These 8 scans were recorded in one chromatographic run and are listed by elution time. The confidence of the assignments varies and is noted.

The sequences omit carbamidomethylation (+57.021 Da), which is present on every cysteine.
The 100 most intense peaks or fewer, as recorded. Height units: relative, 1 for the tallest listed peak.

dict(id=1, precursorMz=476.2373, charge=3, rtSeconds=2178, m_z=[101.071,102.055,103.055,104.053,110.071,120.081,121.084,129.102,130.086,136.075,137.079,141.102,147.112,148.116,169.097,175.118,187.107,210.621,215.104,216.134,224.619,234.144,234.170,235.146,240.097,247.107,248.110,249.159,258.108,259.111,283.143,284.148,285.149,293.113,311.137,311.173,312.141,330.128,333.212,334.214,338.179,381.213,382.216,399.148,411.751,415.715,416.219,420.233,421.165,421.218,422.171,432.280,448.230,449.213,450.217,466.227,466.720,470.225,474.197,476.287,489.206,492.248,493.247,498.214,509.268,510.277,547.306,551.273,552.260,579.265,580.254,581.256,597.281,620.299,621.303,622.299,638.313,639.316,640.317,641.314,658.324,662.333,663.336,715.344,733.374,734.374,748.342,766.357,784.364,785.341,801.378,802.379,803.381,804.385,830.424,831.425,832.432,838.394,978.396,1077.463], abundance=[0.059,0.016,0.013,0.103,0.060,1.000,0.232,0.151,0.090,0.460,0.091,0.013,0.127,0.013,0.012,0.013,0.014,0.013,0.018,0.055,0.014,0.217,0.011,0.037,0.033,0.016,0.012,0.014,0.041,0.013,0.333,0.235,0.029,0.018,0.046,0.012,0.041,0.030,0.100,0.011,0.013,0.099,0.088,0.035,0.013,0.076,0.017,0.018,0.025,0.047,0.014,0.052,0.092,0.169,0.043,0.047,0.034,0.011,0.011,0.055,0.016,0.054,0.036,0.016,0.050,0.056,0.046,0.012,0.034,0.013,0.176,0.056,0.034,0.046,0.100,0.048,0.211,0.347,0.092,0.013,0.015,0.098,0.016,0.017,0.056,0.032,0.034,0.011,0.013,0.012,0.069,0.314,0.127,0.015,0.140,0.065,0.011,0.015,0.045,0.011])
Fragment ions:
y1 147.112
y2 234.144
y3 333.212
y4 432.280
y5 547.306
y6 662.333
y7 733.374
y8 830.424
y8++ 415.715
b5 597.281
b9++ 498.214
y1-H2O 129.102
y1-NH3 130.086
y2-H2O 216.134
b3-H2O 311.173
b4-H2O 448.230
b4-NH3 449.213
b4-H2O++ 224.619
b5-H2O 579.265
b5-NH3 580.254
b7-NH3 748.342
b9-NH3 978.396
b9-H2O++ 489.206
b10-NH3 1077.463
a1 101.071
int(DDV) 330.128
int(SLH) 338.179
int(PADD) 399.148
immonium M 104.053
immonium H 110.071
y1 M+1 148.116
y2 M+1 235.146
y3 M+1 334.214
y8++ M+1 416.219
b4-NH3 M+1 450.217
b5-NH3 M+1 581.256
y6 M+1 663.336
y7 M+1 734.374
y8 M+1 831.425
y8 M+2 832.432
Top hit: QSLHMPADDVVSK
Certainty: confident
Other contenders: n/a
Molecular formula: C60H99N17O21S; Order not fixed by the main ion series: Q1-M5
Likely also present: FYEQFSK (2+, m/z 474.73): b2 311.137, y3 381.213, y4 509.268, y5 638.313, y6 801.378

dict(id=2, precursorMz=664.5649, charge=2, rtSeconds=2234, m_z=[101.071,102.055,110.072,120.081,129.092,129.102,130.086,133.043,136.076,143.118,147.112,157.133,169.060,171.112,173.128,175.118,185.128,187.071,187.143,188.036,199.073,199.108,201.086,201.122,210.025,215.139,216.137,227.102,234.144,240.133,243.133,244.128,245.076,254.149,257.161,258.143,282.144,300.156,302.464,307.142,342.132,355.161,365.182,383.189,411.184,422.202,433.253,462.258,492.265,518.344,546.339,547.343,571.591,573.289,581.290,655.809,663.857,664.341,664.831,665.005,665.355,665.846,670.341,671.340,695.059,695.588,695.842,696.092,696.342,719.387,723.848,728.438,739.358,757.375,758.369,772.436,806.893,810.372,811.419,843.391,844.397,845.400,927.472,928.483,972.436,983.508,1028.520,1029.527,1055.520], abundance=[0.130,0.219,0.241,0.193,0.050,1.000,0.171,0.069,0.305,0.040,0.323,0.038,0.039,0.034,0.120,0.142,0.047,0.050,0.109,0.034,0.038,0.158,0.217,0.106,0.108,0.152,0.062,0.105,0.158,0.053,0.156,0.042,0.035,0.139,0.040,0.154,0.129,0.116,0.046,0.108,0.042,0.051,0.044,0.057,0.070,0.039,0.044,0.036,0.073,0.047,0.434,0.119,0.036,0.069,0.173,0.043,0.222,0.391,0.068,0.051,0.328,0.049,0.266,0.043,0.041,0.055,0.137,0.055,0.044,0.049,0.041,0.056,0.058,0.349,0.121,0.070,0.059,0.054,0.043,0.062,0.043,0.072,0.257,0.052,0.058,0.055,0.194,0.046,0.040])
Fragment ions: no ion series assigned
Top hit: unassigned

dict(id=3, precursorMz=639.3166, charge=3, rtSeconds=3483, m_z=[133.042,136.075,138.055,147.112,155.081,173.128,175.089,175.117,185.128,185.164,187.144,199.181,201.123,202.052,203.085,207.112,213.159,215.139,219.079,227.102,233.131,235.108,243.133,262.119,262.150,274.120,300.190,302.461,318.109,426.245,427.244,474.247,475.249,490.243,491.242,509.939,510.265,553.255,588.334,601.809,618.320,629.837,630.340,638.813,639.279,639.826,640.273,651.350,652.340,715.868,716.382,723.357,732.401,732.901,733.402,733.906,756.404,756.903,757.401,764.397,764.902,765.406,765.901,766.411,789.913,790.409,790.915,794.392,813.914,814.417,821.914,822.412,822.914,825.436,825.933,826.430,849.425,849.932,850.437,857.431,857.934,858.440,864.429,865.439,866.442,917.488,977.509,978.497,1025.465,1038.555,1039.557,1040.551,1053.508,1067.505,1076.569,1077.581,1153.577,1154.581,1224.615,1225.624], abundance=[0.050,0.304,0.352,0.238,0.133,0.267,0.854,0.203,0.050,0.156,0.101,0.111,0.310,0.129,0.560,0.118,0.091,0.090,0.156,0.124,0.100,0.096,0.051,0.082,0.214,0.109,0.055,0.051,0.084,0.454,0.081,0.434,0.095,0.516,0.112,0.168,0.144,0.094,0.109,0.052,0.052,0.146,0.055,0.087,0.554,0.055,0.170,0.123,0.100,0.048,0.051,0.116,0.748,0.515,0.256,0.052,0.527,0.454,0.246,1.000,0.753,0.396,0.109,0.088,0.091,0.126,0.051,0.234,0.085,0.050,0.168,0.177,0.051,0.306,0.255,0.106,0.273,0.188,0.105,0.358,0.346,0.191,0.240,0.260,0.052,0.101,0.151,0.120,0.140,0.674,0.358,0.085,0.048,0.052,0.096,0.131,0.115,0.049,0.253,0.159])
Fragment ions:
y1 175.117
y4 490.243
y10++ 601.809
y11++ 651.350
y12++ 715.868
y13++ 764.397
y14++ 821.914
y15++ 857.431
b2 203.085
b3 274.120
y4-CH4SO 426.245
y13-CH4SO++ 732.401
y14-CH4SO++ 789.913
y15-CH4SO++ 825.436
b10-NH3 1025.465
a2 175.089
int(MAD) 318.109
y4-CH4SO M+1 427.244
y4 M+1 491.242
y13-CH4SO++ M+1 732.901
y13-CH4SO++ M+2 733.402
y13-CH4SO++ M+3 733.906
y13++ M+1 764.902
y13++ M+2 765.406
y13++ M+3 765.901
y14-CH4SO++ M+1 790.409
y14-CH4SO++ M+2 790.915
y14++ M+1 822.412
y14++ M+2 822.914
y15-CH4SO++ M+1 825.933
y15-CH4SO++ M+2 826.430
y15++ M+1 857.934
y15++ M+2 858.440
Top hit: AMADPEVQSILRDPAM(ox)R
Certainty: confident
Other contenders: n/a
Molecular formula: C79H134N24O27S2; Order not fixed by the main ion series: A1-M2, Q8-D13, P14-M16

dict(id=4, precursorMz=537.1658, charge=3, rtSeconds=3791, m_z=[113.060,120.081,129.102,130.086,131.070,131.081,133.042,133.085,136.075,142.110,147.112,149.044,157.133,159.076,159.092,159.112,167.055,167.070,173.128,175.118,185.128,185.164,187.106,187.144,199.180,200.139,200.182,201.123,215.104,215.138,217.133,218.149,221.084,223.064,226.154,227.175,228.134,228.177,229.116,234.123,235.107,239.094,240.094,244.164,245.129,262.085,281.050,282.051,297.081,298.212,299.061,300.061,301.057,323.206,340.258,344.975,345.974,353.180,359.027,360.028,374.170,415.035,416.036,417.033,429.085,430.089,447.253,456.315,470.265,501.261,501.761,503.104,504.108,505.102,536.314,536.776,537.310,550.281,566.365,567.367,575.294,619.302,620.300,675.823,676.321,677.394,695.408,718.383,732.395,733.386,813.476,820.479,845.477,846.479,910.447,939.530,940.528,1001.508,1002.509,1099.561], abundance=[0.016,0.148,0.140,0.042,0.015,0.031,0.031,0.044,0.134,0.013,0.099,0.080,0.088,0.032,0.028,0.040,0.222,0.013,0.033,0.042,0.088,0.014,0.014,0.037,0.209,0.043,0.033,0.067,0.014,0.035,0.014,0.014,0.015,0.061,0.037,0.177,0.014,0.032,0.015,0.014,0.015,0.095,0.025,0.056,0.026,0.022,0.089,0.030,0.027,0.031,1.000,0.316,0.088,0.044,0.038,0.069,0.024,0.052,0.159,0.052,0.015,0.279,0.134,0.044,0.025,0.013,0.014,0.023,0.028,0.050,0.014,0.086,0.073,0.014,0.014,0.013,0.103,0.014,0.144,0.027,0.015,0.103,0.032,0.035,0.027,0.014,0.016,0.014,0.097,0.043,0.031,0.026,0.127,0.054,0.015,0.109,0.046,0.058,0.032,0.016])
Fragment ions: no ion series assigned
Top hit: no reliable match

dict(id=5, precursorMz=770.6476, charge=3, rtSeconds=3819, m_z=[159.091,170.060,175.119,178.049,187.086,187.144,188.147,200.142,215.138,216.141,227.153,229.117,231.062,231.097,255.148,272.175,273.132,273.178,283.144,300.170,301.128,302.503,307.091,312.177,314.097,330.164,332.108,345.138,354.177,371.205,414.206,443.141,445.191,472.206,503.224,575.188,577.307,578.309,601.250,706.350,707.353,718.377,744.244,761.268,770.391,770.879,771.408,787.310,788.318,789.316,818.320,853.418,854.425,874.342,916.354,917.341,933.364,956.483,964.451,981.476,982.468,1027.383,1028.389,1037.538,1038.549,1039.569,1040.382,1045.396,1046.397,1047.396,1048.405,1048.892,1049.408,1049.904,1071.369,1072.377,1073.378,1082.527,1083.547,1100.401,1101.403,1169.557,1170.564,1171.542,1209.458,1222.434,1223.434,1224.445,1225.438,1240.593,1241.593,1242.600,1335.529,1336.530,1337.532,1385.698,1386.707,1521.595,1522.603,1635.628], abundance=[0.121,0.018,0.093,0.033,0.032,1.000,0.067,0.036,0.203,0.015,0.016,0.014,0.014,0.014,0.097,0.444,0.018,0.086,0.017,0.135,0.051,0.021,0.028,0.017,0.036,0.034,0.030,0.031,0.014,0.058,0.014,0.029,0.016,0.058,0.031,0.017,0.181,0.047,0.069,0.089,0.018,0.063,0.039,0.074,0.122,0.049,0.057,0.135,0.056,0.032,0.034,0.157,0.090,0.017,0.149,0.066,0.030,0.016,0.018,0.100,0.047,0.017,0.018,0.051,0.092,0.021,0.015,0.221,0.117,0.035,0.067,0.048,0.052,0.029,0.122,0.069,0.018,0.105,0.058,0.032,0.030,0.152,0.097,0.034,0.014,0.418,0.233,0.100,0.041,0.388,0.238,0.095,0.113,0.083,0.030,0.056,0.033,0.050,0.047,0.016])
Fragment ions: no ion series assigned
Top hit: not identified

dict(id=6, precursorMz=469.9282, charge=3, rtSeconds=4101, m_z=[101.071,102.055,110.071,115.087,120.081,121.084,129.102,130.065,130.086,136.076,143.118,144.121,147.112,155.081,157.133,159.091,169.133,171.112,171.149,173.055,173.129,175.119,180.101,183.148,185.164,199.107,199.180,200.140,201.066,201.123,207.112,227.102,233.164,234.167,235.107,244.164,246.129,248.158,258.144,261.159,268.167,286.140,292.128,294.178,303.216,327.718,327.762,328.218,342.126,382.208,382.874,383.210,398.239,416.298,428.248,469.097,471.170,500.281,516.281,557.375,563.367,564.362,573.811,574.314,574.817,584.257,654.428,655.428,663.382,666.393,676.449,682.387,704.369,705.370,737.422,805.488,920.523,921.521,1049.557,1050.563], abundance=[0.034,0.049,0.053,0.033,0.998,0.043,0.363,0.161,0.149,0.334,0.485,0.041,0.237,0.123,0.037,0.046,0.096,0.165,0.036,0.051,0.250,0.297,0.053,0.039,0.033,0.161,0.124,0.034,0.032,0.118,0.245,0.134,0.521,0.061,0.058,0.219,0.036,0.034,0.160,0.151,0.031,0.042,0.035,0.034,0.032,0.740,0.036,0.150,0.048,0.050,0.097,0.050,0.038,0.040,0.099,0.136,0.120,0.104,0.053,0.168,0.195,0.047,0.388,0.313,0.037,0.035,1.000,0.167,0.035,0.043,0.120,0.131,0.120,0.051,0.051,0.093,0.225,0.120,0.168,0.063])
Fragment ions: no ion series assigned
Top hit: not identified
Seems to contain ions of: IFPEDEIFLKR (3+, m/z 469.59): y1 175.119, b2 261.159, y2 303.216, y3 416.298, y4 563.367, y5 676.449, y6 805.488, y7 920.523, y8 1049.557

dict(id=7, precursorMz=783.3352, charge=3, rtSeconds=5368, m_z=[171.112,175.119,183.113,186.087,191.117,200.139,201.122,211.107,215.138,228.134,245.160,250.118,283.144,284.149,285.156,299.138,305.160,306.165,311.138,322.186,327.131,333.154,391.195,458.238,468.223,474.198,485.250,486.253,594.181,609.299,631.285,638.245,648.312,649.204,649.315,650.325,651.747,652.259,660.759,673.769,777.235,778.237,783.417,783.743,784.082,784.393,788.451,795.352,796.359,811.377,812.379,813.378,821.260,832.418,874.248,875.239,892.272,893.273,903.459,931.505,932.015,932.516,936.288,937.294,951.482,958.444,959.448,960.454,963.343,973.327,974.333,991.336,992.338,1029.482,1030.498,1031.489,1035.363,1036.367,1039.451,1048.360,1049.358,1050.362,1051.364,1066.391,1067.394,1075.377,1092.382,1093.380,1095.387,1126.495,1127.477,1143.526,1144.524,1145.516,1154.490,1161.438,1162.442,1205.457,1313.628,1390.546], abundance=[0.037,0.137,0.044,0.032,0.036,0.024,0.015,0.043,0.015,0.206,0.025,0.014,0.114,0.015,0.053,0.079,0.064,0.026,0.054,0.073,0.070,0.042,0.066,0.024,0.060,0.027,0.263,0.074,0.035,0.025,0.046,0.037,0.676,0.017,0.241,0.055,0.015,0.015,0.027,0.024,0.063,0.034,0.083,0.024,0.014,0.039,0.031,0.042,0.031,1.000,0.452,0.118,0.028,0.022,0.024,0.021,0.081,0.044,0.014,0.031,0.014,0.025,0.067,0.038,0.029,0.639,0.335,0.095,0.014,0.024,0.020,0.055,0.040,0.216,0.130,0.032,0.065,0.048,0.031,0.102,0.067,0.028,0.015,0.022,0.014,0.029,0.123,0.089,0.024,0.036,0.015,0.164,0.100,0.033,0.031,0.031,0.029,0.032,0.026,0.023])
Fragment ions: no ion series assigned
Top hit: no peptide assigned

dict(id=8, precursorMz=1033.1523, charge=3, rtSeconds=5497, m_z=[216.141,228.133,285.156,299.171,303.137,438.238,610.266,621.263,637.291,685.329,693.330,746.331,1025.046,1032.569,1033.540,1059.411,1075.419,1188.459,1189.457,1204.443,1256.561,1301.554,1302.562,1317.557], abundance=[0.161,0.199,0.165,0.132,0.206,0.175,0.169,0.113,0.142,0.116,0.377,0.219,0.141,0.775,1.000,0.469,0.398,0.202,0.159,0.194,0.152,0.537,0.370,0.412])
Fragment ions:
y5 610.266
y9 1059.411
y10 1188.459
b2 228.133
int(GLN) 285.156
int(LAN) 299.171
y10 M+1 1189.457
Top hit: QVNIM(ox)CPEGLNILANIIEGNYDSMNMK
Certainty: unlikely
Other contenders: QVNIMCPEGLNILANIIEGNYDSM(ox)NMK (unlikely); QVNIMCPEGLNILANIIEGNYDSMNM(ox)K (unlikely)
Positional isomers that this scan does not fully resolve.

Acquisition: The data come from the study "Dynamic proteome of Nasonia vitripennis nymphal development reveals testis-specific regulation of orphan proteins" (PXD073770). Species of origin: Nasonia vitripennis. Enzymatic digestion was performed using trypsin. The instrument was Q Exactive HF.